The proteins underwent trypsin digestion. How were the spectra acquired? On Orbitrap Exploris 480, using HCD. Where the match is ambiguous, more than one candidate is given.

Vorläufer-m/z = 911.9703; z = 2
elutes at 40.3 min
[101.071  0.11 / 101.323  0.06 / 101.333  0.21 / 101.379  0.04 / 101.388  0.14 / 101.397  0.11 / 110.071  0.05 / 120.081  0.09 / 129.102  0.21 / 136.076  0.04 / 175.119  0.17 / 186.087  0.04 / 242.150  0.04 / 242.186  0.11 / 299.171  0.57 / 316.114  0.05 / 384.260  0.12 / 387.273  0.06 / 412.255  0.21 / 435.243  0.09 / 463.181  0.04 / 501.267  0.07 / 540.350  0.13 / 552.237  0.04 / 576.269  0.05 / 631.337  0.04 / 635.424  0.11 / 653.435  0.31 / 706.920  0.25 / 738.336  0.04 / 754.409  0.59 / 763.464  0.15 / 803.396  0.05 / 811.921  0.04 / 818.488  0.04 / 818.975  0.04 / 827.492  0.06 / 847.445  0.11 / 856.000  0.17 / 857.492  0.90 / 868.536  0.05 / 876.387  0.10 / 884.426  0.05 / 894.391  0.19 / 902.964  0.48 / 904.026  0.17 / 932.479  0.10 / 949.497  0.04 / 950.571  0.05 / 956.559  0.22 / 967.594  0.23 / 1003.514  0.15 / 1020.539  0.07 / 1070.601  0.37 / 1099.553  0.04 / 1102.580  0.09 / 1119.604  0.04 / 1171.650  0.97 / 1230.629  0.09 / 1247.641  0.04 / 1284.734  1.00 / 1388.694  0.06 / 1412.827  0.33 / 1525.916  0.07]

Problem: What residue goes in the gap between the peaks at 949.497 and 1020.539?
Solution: Observed difference: 71.042. Matching residue: alanine (A). Residue mass: 71.037.

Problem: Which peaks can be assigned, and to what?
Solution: 175.12 = y_1 +R; 435.24 = y_3 +PY; 949.50 = y_8; 1020.54 = y_9 +A; 1119.60 = y_10 +V; 754.41 = y_13(2+) +FLQ; 811.92 = y_14(2+) +D; 847.45 = y_15(2+) +A; 316.11 = b_3 +EAD; 463.18 = b_4 +F; 576.27 = b_5 +L; 803.40 = b_7 +QV; 1388.69 = b_13; 631.34 = y_5-17; 932.48 = y_8-17; 1003.51 = y_9-17; 1102.58 = y_10-17; 1230.63 = y_11-17; 902.96 = prec-18(2+); 101.07 = imm(Q); 120.08 = imm(F); 136.08 = imm(Y)

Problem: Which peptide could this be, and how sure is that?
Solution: EADFLQVAGMLGRPYR
Confidence: 99%
Probable co-eluting peptide: IGQLKLTNVPMLEVLR, charge 2, m/z 912.54; its peaks: 299.17 = b_3; 387.27 = y_3; 412.26 = b_4; 540.35 = b_5; 653.44 = b_6; 857.49 = y_7; 956.56 = y_8; 967.59 = b_9; 1070.60 = y_9; 1171.65 = y_10; 1284.73 = y_11; 1412.83 = y_12; 1525.92 = y_13